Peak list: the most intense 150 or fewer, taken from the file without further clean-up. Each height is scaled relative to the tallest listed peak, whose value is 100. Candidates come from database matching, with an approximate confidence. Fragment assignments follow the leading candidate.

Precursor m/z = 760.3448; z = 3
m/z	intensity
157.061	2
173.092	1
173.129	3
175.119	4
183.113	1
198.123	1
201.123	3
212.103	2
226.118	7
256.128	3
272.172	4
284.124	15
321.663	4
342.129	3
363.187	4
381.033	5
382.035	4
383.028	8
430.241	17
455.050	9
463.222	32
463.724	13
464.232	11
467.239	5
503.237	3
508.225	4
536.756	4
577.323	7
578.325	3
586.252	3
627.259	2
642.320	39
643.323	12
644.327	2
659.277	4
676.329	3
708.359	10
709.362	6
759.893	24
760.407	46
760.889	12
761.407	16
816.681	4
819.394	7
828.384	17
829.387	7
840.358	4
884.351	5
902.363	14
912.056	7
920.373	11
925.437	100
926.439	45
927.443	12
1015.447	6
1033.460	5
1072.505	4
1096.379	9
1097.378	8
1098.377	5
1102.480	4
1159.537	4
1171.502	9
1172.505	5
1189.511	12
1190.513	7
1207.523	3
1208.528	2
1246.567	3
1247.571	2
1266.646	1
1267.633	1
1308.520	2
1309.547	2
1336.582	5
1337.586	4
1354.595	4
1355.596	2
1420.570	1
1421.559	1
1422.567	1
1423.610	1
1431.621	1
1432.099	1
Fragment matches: 173.129: SL-CO internal | 175.119: y1 | 183.113: SL-H2O internal | 201.123: SL internal | 256.128: SAP internal | 272.172: y2 | 284.124: PGE internal | 321.663: y6²⁺ | 342.129: EPD internal | 430.241: y4 | 463.222: y9²⁺ | 463.724: y9²⁺+i | 508.225: b10-H2O²⁺ | 536.756: y10²⁺ | 642.320: y6 | 643.323: y6+i | 644.327: y6+2i | 659.277: b6 | 828.384: y8 | 829.387: y8+i | 902.363: b9-H2O | 920.373: b9 | 925.437: y9 | 926.439: y9+i | 927.443: y9+2i | 1015.447: b10-H2O | 1033.460: b10 | 1072.505: y10 | 1102.480: b11-H2O | 1159.537: y11 | 1189.511: b12-H2O | 1190.513: b12-H2O+i | 1207.523: b12 | 1208.528: b12+i | 1246.567: y12 | 1247.571: y12+i | 1336.582: b13-H2O | 1337.586: b13-H2O+i | 1354.595: b13 | 1355.596: b13+i
Top hit: TFDHSASSSLSSFPGEPDSAPR [firm]
PTMs: none; Calculated mass: 2278.0138 Da; Precursor mass error: -0.5 ppm; Matched intensity: 62%; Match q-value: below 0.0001; Protein: Protein Shroom2 (Shroom2, A2ALU4); Position in protein: 739-760; Species: Mus musculus; Observed mass: 2278.013 Da; Order taken from the database: T1-A6, G15-E16, P17-D18, S19-A20

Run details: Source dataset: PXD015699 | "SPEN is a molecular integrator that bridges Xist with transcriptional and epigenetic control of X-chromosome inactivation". Sample organism: Mus musculus. The enzyme used for digestion was trypsin. The measurements used Q Exactive HF-X as the mass spectrometer and HCD for fragmentation.